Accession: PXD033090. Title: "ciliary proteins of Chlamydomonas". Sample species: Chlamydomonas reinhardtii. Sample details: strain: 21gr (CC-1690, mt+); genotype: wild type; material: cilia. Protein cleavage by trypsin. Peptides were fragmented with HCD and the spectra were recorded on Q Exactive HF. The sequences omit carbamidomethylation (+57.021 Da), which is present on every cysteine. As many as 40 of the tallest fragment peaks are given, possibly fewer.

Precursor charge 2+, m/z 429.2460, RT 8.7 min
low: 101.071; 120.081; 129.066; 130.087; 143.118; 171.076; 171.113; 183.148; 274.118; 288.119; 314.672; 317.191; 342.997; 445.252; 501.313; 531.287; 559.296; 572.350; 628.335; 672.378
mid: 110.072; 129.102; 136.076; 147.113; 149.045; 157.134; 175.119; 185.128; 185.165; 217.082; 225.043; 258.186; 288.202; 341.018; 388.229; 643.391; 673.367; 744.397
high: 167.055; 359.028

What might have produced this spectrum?
LAEVQAAR
Posterior probability: 98%

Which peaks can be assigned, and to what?
175.119,y1
317.191,y3
445.252,y4
673.367,y6
744.397,y7
185.128,b2
157.134,a2
101.071,imm(Q)

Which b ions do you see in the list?
b2.

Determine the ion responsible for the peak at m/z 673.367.
Ion: y6. m/z: 673.367. Corresponds to the last 6 residues (EVQAAR), charge 1+.